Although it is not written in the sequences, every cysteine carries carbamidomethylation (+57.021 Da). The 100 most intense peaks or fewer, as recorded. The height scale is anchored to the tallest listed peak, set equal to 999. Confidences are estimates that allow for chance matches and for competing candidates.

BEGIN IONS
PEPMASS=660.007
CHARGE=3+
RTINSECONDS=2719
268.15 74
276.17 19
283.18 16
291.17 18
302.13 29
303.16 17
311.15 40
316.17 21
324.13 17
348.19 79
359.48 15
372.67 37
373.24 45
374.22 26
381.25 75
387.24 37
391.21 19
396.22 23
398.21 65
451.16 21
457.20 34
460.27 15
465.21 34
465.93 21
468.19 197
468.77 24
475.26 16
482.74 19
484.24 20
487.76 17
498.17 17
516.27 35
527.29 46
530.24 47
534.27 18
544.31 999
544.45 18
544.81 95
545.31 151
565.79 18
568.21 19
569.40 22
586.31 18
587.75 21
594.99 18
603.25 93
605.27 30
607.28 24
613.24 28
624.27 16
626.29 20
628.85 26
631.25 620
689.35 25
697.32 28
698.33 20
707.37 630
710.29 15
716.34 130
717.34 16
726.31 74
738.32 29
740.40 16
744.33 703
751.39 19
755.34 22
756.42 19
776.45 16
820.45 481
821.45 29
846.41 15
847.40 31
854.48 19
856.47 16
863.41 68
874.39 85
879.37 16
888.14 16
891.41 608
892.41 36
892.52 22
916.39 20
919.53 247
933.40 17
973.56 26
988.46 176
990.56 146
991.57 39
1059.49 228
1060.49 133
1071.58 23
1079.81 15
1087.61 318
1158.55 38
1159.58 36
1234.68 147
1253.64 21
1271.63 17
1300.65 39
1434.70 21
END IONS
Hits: {"HSENYIFPAVLYPVNSK": 0.99}
Mods: none
Bonds covered: 10 of 16
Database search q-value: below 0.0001
Protein match: Glyceraldehyde-3-phosphate dehydrogenase (NADP+) (SAMN05444388_102438, A0A1M5J9N3)
Location: 378-394
Taxon: Flavobacterium johnsoniae
Observed mass: 1976.999 Da
Fragment annotation: 316.17 (int(FPA)), 348.19 (y3), 372.67 (b6^2), 381.25 (int(PAVL)), 451.16 (b4-NH3), 460.27 (y8^2), 468.19 (b4), 527.29 (y5-NH3), 530.24 (b9^2), 544.31 (y5), 603.25 (a5), 613.24 (b5-H2O), 631.25 (b5), 689.35 (y6-H2O), 707.37 (y6), 716.34 (a6), 726.31 (b6-H2O), 744.33 (b6), 820.45 (y7), 821.45 (y7+i), 863.41 (a7), 874.39 (b7-NH3), 891.41 (b7), 892.41 (b7+i), 919.53 (y8), 988.46 (b8), 990.56 (y9), 991.57 (y9+i), 1059.49 (b9), 1060.49 (b9+i), 1087.61 (y10), 1158.55 (b10), 1234.68 (y11), 1253.64 (b11-H2O), 1271.63 (b11), 1434.70 (b12)

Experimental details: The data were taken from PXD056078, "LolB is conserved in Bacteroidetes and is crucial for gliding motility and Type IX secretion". The origin of the sample is Flavobacterium johnsoniae. Enzyme: trypsin. The instrument was timsTOF Pro.